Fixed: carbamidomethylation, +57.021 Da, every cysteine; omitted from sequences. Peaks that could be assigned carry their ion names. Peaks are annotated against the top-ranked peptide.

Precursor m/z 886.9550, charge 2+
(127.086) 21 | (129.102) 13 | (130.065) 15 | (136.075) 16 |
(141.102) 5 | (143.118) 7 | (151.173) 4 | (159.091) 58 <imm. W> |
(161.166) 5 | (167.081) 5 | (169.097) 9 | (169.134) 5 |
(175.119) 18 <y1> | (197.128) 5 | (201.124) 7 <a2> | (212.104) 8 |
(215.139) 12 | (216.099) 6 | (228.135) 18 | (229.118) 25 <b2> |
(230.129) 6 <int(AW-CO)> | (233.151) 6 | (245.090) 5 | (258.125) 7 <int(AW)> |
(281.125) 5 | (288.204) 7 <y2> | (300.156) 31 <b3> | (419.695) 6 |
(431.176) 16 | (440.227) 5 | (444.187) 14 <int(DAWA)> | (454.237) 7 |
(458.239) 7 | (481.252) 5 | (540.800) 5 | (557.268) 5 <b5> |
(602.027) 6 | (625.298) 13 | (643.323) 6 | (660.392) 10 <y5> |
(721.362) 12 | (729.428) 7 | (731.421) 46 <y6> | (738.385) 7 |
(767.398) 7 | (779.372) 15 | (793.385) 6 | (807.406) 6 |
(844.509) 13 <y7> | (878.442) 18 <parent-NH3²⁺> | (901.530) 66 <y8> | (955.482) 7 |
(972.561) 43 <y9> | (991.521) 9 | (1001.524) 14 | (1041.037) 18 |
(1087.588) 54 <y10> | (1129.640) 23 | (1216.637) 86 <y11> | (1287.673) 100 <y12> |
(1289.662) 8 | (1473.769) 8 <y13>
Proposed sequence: LDAWAEDAGIACVLLR
Confidence in the match: secure, 99%
Precursor error: +1.5 ppm; Intensity explained: 62%; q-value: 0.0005; Neutral mass: 1771.895 Da; Residues whose order the peaks leave open: L1-D2, C12-L14

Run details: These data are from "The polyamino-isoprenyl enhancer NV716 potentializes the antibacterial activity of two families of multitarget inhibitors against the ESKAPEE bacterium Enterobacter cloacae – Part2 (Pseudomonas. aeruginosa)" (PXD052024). Derived from Pseudomonas aeruginosa BWHPSA046. Lysate (1 mg/mL) incubated with CyC32yne 200 µM or DMSO overnight; click reaction with desthiobiotin-PEG3-azide; acetone precipitation; streptavidin enrichment; in-gel trypsin digestion; nanoLC-MS/MS on Q Exactive Plus (HCD). The sample: strain: PAO1; material: total cell lysate; extract: streptavidin enrichment of desthiobiotin-clicked proteins. The protease here was trypsin. The peptides were measured on Q Exactive Plus. Fragment m/z values are singly charged equivalents where a charge could be assigned, and as recorded otherwise.